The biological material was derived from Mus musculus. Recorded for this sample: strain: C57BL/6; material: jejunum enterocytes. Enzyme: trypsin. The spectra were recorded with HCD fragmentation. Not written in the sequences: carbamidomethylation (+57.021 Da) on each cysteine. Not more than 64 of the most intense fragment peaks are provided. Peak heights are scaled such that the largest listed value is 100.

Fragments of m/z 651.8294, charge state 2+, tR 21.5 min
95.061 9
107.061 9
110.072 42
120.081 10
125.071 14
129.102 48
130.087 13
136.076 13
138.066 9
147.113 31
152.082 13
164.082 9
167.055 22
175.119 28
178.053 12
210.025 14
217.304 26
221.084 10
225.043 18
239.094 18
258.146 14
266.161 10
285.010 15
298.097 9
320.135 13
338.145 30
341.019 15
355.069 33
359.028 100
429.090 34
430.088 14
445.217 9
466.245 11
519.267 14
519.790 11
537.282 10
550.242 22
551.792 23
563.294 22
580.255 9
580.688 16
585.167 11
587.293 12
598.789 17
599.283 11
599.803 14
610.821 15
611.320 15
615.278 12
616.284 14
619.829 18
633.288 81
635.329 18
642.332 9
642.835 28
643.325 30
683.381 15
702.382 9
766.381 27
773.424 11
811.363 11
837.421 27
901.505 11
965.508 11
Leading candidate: EAHKAPVFM(+15.99)EK
Certainty: 0.99
Could also be: none
Modifications: oxidation on M9; Chemical formula: C58H91N15O17S; Calculated monoisotopic mass: 1301.6438 Da; Mass error: +0.3 ppm; Share of listed intensity explained: 35%; Bonds covered: 5 of 10; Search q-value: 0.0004; Order not fixed by the main ion series: E1-A2, P6-E10
Peak assignments: 147.11: y1; 766.38: y6; 837.42: y7; 965.51: y8; 551.79: y9^2; 338.15: b3; 466.25: b4; 537.28: b5; 129.10: y1-H2O; 130.09: y1-NH3; 258.15: y2-H2O; 702.38: y6-CH4SO; 773.42: y7-CH4SO; 519.79: y9-CH4SO^2; 320.14: b3-H2O; 519.27: b5-H2O; 619.83: precursor-CH4SO^2; 642.84: precursor-H2O^2; 643.33: precursor-NH3^2; 110.07: imm H; 120.08: imm F